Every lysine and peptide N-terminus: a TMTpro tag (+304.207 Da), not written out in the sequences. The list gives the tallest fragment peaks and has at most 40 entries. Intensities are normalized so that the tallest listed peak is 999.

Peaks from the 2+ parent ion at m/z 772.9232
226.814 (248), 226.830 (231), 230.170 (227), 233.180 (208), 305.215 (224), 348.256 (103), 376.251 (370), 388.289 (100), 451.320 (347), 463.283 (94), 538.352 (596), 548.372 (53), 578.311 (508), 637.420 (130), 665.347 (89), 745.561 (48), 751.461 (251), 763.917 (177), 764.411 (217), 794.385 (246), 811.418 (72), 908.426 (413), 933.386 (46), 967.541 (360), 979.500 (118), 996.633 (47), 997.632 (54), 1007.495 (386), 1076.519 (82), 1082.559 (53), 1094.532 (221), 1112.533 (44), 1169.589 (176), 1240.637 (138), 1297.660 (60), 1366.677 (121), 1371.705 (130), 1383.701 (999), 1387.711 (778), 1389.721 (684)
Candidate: ASDSENVSK 99%
Modifications: only the fixed ones | Elemental formula: C52[13C]14H111N13[15N]4O24 | Calculated mass: 1543.8339 Da | Precursor mass error: -1.3 ppm | Share of listed intensity explained: 55% | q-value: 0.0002 | Protein match: dITP/XTP pyrophosphatase (Bd2701, Q6MJR8) | Position in protein: 95-103 | Residues the ladder does not order: none
Assigned peaks: tag ion (305.215), a1 (348.256), b1 (376.251), y1 (451.320), b2 (463.283), y2 (538.352), b3 (578.311), y3 (637.420), b4 (665.347), y4 (751.461), p-H2O++ (763.917), p-NH3++ (764.411), b5 (794.385), b6 (908.426), y6 (967.541), a7 (979.500), b7 (1007.495), b8-H2O (1076.519), y7 (1082.559), b8 (1094.532), y8 (1169.589)

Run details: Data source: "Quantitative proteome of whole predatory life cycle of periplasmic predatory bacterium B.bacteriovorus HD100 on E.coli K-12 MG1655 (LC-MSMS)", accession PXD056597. The sample was sourced from Bdellovibrio bacteriovorus HD100. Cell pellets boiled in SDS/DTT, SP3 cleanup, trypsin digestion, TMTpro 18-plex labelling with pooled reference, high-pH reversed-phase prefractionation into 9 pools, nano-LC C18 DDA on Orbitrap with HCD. Conditions of this sample: strain: HD100 and K-12 MG1655; material: cell pellet; genotype: wild type; medium: Ca/HEPES buffer. Digested with trypsin. Instrument = Orbitrap Fusion Lumos.